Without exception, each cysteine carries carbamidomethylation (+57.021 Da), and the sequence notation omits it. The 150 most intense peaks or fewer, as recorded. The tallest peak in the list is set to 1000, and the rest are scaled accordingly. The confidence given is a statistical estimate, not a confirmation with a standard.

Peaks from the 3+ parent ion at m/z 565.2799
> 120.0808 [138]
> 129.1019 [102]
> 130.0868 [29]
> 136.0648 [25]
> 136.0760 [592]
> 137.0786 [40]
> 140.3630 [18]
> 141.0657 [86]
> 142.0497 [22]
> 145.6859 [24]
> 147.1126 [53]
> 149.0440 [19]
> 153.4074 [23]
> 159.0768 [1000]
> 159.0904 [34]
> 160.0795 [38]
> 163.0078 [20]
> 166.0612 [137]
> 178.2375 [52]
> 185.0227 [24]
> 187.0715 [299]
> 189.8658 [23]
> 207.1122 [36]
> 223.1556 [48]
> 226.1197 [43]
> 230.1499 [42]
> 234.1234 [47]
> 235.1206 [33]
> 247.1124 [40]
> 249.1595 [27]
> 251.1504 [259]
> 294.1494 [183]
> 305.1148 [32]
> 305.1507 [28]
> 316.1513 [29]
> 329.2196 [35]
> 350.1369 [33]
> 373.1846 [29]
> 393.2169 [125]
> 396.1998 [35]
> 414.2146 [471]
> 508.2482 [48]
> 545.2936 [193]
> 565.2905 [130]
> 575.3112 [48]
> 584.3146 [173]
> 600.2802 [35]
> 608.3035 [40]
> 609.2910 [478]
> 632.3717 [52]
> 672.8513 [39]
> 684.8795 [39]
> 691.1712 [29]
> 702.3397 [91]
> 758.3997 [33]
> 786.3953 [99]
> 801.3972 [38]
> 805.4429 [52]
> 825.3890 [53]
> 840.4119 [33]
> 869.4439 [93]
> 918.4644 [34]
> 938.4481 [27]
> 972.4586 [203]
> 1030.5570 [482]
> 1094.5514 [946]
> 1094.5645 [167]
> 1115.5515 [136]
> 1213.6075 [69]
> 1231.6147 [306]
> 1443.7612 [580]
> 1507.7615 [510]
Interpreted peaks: 147.1126 -> y1, 294.1494 -> y2, 393.2169 -> y3, 508.2482 -> y4, 609.2910 -> y5, 305.1507 -> y5 2+, 869.4439 -> y7, 1094.5514 -> y9, 1231.6147 -> y10, 672.8513 -> y11 2+, 1507.7615 -> y12, 187.0715 -> b2, 350.1369 -> b3, 600.2802 -> b5, 825.3890 -> b7, 972.4586 -> b8, 129.1019 -> y1-H2O, 130.0868 -> y1-NH3, 230.1499 -> y2-CH4SO, 329.2196 -> y3-CH4SO, 545.2936 -> y5-CH4SO, 805.4429 -> y7-CH4SO, 1030.5570 -> y9-CH4SO, 1213.6075 -> y10-H2O, 1443.7612 -> y12-CH4SO, 159.0768 -> a2, 223.1556 -> internal IH-CO, 226.1197 -> internal PQ, 235.1206 -> internal HP, 247.1124 -> internal VM(ox), 251.1504 -> internal IH, 316.1513 -> internal TDV, 373.1846 -> internal PQF, 414.2146 -> internal YIH, 120.0808 -> F immonium, 136.0760 -> Y immonium, 137.0786 -> Y immonium 13C, 160.0795 -> a2 13C
Assignment: DAYIHPQFITDVM(ox)K
Match confidence: 99%
Elemental formula: C77H116N18O23S; Calculated mass: 1692.8181 Da; Intensity explained: 81%; Bond coverage: 11 of 13; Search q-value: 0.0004; Observed mass: 1692.818 Da

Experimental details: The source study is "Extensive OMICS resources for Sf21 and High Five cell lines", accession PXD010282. Species listed for the study: Spodoptera frugiperda and Trichoplusia ni. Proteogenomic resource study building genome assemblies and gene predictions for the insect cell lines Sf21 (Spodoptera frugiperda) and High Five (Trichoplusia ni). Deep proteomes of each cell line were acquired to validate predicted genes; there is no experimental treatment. Experimental condition: strain: High Five; material: cells; extract: tryptic peptides, high pH reversed-phase prefractionated; method: MaxQuant Andromeda peak list, HCD FTMS. Protein cleavage by trypsin. The peak lists were processed by MaxQuant, which moves fragments of known charge to their 1+ m/z.